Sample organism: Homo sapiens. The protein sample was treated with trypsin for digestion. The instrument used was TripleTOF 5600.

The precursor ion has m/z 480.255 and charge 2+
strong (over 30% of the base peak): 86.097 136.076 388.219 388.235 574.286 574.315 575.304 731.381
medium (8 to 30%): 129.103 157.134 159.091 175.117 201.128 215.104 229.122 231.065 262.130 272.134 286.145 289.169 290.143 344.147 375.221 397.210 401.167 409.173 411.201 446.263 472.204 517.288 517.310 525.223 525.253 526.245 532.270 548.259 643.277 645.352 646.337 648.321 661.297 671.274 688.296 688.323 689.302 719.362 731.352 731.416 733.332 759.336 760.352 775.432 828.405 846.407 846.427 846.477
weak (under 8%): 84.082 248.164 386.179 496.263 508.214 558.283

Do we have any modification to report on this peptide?
No modification to report.

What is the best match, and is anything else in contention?
IDDVAALDK
Est. probability: 99%

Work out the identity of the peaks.
84.08 imm. K-NH3 | 86.10 imm. L/I | 129.10 y1-H2O+ | 229.12 b2+ | 344.15 b3+ | 375.22 y3+ | 446.26 y4+ | 517.29 y5+ | 731.38 y7+ | 828.41 y8-H2O+ | 846.43 y8+

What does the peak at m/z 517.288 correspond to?
The peak at m/z 517.288 comes from y5+, that is, the last 5 residues (AALDK), charge 1+.

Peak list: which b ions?
b2 and b3.